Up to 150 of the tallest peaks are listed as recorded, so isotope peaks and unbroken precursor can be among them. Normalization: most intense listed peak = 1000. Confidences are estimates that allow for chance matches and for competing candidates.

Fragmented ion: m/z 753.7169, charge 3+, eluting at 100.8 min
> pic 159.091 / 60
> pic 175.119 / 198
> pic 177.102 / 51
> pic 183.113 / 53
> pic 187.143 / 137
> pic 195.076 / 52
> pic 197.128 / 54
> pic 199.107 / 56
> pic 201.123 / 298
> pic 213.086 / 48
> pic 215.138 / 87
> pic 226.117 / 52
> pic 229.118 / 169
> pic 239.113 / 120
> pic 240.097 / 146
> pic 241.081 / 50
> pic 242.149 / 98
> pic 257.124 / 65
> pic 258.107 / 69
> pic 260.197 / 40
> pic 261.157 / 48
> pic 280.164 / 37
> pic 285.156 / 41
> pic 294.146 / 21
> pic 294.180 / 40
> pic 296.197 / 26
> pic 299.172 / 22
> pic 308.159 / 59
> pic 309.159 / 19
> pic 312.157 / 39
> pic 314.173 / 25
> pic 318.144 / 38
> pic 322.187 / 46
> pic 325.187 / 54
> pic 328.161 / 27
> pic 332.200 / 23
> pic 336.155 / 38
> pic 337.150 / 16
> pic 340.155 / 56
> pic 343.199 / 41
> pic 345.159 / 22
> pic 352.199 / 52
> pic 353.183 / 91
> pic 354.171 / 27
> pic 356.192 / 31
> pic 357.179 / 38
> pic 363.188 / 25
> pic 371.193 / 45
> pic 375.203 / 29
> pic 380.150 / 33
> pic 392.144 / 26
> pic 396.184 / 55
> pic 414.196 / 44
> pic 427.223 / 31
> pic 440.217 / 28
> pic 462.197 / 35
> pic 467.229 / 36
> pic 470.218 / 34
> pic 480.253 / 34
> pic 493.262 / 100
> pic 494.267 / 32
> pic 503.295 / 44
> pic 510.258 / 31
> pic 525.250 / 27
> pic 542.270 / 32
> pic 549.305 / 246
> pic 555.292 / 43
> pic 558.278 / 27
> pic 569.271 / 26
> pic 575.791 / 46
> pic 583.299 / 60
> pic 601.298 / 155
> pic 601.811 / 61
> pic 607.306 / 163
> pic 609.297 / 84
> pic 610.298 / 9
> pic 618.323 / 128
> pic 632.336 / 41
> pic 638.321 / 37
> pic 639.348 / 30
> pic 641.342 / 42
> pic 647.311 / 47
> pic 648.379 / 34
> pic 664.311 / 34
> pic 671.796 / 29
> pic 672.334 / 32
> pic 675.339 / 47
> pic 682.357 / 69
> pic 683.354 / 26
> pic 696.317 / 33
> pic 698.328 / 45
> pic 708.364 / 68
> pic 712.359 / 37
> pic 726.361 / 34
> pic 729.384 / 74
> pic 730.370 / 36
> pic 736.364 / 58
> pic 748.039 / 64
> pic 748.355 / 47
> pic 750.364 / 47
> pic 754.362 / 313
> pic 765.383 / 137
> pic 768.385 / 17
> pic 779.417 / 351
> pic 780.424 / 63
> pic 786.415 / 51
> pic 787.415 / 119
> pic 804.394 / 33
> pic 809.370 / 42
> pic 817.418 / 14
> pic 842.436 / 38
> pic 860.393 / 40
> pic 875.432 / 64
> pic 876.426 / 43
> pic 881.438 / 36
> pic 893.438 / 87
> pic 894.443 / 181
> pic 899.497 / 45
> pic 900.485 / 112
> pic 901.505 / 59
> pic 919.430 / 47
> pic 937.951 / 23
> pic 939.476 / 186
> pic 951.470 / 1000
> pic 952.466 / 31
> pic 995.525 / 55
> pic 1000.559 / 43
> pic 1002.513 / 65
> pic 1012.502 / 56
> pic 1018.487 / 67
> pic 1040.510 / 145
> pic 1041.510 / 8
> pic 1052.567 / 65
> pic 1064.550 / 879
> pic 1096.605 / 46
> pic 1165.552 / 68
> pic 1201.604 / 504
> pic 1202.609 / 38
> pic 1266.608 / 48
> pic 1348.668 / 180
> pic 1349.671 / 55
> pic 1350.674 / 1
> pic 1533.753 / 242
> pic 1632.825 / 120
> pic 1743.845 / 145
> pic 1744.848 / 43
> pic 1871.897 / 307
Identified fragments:
951.470	y8
1064.550	y9
1201.604	y10
779.417	y6
1871.897	y16-H2O
201.123	int. EV-CO
549.305	y4
1533.753	y13
175.119	y1
894.443	y7
1348.668	y11
229.118	int. EV
601.298	y10++
240.097	b2-NH3
1040.510	b9-H2O
1743.845	y15-H2O
765.383	b7-H2O
239.113	b2-H2O
1632.825	y14
242.149	int. QI
353.183	b3-NH3
893.438	b8-H2O
609.297	b5-H2O
258.107	int. QE
708.364	b6-H2O
257.124	b2
748.039	precursor-NH3+++
780.424	y6 isotope
1349.671	y11 isotope
352.199	b3-H2O
261.157	int. IF
322.187	y2
371.193	int. IQE
414.196	int. QEVG
1744.848	y15-H2O isotope
285.156	int. VGQ
1202.609	y10 isotope
730.370	y12-NH3++
467.229	y8-H2O++
881.438	y15++
648.379	y5
726.361	b6
480.253	b4-H2O
952.466	y8 isotope
375.203	int. NIF
345.159	int. MVN
610.298	b5-H2O isotope
1041.510	b9-H2O isotope
1350.674	y11 2nd isotope
Possible identities: {"QQIQEVGQFHLGDMVNIFR": "secure"}
Modifications: none | Molecular formula: C100H155N29O29S | Protein match: Uncharacterized protein (g.24313, A0A1B6ETQ7) | Protein positions: 474-492 | Neutral mass: 2258.129 Da | Order not fixed by the main ion series: I3-Q4, G7-Q8, N16-I17

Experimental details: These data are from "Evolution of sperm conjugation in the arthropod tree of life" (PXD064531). Sample details: organism: Cuerna striata; material: spermatostyles (pooled from several males); extract: SDS-PAGE gel slice, in-gel tryptic digest; fraction: gel slice 2. Enzyme used for proteolysis: trypsin. Analysis was carried out on Orbitrap Fusion Lumos.